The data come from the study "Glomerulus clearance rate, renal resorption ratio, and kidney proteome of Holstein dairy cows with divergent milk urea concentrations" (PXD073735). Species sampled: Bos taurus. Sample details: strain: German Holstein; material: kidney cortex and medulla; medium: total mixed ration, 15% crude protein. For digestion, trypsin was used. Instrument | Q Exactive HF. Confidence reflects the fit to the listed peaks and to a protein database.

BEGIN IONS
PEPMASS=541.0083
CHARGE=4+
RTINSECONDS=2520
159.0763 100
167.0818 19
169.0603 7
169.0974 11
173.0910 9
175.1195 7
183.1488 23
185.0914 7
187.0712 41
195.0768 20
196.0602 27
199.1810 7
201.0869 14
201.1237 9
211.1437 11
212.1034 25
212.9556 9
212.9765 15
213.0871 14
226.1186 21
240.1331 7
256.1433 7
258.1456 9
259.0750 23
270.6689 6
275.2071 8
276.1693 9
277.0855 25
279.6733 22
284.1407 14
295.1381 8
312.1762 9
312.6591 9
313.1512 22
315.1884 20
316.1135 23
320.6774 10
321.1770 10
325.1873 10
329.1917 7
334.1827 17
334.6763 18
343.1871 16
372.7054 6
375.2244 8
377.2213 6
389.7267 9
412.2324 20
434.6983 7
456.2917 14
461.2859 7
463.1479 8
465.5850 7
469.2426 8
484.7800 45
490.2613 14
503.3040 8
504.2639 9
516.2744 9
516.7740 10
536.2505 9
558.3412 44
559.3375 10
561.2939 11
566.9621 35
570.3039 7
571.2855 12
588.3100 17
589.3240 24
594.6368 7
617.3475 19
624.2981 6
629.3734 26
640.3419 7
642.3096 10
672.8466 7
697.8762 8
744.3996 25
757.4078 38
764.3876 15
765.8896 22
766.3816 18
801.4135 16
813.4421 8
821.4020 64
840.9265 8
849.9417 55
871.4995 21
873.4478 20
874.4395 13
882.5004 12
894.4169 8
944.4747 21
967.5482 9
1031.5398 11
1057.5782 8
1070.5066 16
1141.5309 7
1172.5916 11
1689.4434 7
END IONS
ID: DAEM[Oxidation]PATEKDLAEDAPWKK (confidence 0.99)
Mods: oxidation on M4; Elemental formula: C93H145N23O34S; Explained intensity: 35%; Bond coverage: 14 of 18; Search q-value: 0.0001; Precursor neutral mass: 2160.004 Da; Residues whose order the peaks leave open: D1-A2, T7-K9
Annotated peaks:
m/z 159.0763: a2
m/z 169.0603: b2-H2O
m/z 187.0712: b2
m/z 275.2071: y2
m/z 279.6733: y4^2+
m/z 315.1884: y5^2+
m/z 316.1135: b3
m/z 372.7054: y6^2+
m/z 412.2324: internal-PWK
m/z 461.2859: y3
m/z 463.1479: b4
m/z 558.3412: y4
m/z 566.9621: y15^3+
m/z 629.3734: y5
m/z 642.3096: internal-PATEKD
m/z 744.3996: y6
m/z 765.8896: y13^2+
m/z 801.4135: y14^2+
m/z 840.9265: y15-H2O^2+
m/z 849.9417: y15^2+
m/z 873.4478: y7
m/z 944.4747: y8
m/z 1057.5782: y9
m/z 1172.5916: y10
Further peaks fit a co-eluting peptide: FKPNTPIGM[Oxidation]LEVEK (3+, m/z 540.29): b2 276.1693, y3 375.2244, y4 504.2639, b5 588.3100, y5 617.3475, y6 764.3876, y7 821.4020, y9 1031.5398